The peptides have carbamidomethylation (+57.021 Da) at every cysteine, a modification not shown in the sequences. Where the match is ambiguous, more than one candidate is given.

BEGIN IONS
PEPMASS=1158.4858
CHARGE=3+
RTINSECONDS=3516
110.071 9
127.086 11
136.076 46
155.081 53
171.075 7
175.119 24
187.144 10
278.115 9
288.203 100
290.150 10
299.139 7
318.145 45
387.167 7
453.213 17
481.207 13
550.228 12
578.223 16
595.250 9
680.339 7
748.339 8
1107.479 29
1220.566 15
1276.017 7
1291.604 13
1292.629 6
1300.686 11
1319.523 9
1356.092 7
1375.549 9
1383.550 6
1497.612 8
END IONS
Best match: PGYYNLQSGQGCERCDCHALGSTNGQCDIR - 90%
Mods: only the fixed ones | Formula: C138H213N47O51S4 | Explained intensity: 83% | Protein's organism: Mus musculus | Measured neutral mass: 3472.436 Da | Cleavage: one end was not made by the enzyme | Stretches of unproven order: P1-G2, G9-H18, G21-N24, G25-D28
Peak identities:
110.071 → imm H
127.086 → a2
136.076 → imm Y
155.081 → b2
175.119 → y1
278.115 → YN internal
288.203 → y2
290.150 → a3
318.145 → b3
453.213 → a4
481.207 → b4
578.223 → b5-NH3
595.250 → b5
748.339 → y6
1107.479 → y10
1220.566 → y11
1276.017 → y22++
1291.604 → y12
1319.523 → y23++
1383.550 → y24++

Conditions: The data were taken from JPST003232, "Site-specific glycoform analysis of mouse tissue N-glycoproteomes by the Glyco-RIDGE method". Species sampled: Mus musculus. Enzyme: trypsin. Acquisition was done on LTQ Orbitrap Velos.